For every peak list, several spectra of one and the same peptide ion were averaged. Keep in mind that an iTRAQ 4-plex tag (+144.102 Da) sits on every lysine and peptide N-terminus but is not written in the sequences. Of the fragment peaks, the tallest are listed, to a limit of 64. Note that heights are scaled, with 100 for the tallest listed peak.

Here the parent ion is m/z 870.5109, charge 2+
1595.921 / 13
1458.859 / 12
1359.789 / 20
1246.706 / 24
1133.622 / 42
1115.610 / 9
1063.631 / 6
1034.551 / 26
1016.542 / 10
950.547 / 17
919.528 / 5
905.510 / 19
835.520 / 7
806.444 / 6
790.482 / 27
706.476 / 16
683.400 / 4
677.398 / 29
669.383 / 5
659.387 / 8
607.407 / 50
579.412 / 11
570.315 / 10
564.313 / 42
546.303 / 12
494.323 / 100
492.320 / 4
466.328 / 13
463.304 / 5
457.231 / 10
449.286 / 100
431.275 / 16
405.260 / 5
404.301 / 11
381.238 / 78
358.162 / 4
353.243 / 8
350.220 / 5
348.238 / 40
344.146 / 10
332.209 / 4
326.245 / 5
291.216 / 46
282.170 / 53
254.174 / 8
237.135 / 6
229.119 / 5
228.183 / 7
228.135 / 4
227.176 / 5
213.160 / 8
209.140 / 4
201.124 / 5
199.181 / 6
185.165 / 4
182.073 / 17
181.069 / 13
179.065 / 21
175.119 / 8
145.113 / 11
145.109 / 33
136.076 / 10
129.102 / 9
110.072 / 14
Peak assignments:
ion	m/z
y1	291.216
y2	348.238
y3	449.286
y4	564.313
y5	677.398
y6	790.482
y7	905.510
y8	1034.551
y9	1133.622
y10	1246.706
y11	1359.789
y12	1458.859
b1	282.170
b2	381.238
b3	494.323
b4	607.407
b5	706.476
b6	835.520
b7	950.547
b8	1063.631
y3-H2O	431.275
y4-H2O	546.303
y5-H2O	659.387
y8-H2O	1016.542
y9-H2O	1115.610
a1	254.174
a2	353.243
a3	466.328
a4	579.412
int(VL-CO)	185.165
int(LI-CO)	199.181
int(VE-CO)	201.124
int(VL)	213.160
int(LI)	227.176
int(VE)	229.119
int(VLI)	326.245
int(VED)	344.146
int(EDI)	358.162
int(IVED)	457.231
immonium H	110.072
whole tag	145.109
Sequence: HVLIVEDIIDTGK
Assignment confidence: 0.99
PTMs: only the fixed ones; Molecular formula: C73[13C]6H134N18[15N]2O23

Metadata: The sample material stems from Plasmodium falciparum. The fragmentation method was HCD.